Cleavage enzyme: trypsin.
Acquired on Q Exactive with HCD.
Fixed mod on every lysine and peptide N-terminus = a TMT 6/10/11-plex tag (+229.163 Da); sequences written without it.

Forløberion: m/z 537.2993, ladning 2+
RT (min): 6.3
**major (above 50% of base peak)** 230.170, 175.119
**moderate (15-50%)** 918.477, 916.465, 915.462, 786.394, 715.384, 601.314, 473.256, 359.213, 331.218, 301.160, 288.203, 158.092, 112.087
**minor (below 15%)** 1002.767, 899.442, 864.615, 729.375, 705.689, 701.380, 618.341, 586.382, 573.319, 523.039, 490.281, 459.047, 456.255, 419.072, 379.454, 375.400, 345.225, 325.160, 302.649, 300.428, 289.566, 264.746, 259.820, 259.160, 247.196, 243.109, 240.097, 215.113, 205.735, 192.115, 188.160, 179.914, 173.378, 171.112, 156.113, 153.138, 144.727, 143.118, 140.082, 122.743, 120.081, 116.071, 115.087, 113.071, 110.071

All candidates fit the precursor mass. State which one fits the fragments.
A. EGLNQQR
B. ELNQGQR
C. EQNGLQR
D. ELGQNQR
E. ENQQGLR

Which one? E, ENQQGLR.

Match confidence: high
What each peak is: y1 = 175.119, y2 = 288.203, y3 = 345.225, y6 = 715.384, b1 = 359.213, b2 = 473.256, b3 = 601.314, b4 = 729.375, b5 = 786.394, y1-NH3 = 158.092, y4-NH3 = 456.255, a1 = 331.218, a3 = 573.319, a4 = 701.380, int. GL-CO = 143.118, int. GL = 171.112, int. NQ-CO = 215.113, int. NQ = 243.109, imm(R-NH3) = 112.087, tag ion = 230.170